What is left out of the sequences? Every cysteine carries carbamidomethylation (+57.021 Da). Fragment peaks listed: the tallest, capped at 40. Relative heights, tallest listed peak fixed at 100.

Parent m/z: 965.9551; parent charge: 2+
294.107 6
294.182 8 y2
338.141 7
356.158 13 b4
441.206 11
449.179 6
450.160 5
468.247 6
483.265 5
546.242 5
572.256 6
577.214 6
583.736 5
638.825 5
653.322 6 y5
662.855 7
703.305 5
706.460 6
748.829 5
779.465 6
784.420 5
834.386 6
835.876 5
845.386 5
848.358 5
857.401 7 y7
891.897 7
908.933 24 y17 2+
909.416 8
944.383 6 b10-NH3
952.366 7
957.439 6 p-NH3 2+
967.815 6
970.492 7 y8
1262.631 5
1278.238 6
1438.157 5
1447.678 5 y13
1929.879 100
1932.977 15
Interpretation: NPGSQADGSFLGFTEEFK
Certainty: good, 90%
PTMs: none
Elemental formula: C86H123N21O30
Monoisotopic mass: 1929.8745 Da
Precursor mass error: +11.0 ppm
Explained intensity: 22%
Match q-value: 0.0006
Residues the ladder does not order: P2-S4, A6-F10, G12-F13, T14-E16, F17-K18

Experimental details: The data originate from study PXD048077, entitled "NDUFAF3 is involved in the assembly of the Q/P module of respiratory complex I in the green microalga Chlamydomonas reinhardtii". Organism: Chlamydomonas reinhardtii. Experimental condition: material: purified mitochondria; extract: immunoprecipitation eluate. The protein sample was treated with trypsin for digestion. Instrument: Q Exactive.